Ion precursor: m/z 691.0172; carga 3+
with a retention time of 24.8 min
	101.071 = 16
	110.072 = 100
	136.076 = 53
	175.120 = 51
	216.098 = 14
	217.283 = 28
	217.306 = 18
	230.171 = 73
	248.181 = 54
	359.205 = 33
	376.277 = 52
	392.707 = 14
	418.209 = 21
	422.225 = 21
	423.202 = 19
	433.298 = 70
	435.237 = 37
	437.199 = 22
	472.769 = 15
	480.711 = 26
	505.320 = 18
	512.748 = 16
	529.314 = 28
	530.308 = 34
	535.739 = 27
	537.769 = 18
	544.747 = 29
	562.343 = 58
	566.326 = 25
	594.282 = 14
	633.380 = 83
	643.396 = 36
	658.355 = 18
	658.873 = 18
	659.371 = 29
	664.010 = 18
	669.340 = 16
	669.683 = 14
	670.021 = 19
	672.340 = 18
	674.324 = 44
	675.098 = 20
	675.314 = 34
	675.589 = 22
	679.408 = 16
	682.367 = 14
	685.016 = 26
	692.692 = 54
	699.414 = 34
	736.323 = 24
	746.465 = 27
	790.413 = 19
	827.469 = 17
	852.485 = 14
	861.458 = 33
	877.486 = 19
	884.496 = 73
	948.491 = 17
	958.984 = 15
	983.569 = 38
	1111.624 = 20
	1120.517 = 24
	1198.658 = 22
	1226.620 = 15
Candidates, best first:
1) (+229.16)-NM(+15.99)MNHSQVGQGIGIPSR	50%
2) (+229.16)-NMM(+15.99)NHSQVGQGIGIPSR	50%
Too few site-determining ions to place the modification firmly.
Identified fragments for the first candidate:
175.120,y1
359.205,y3
529.314,y5
699.414,y7
827.469,y8
884.496,y9
983.569,y10
1111.624,y11
1198.658,y12
736.323,b4
437.199,b5++
480.711,b6++
544.747,b7++
594.282,b8++
672.340,b4-CH4SO
535.739,b7-H2O++
669.683,precursor-CH4SO+++
685.016,precursor-H2O+++
101.071,Q immonium
110.072,H immonium
230.171,tag ion
670.021,precursor-CH4SO+++ isotope

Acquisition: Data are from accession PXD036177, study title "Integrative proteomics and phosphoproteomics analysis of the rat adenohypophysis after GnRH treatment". Derived from Rattus norvegicus. Experimental condition: material: adenohypophysis; multiplexed conditions: negative control and GnRH (gonadorelin) treated. Enzyme: trypsin. The fragmentation method was HCD, and the measurements were made on Q Exactive HF.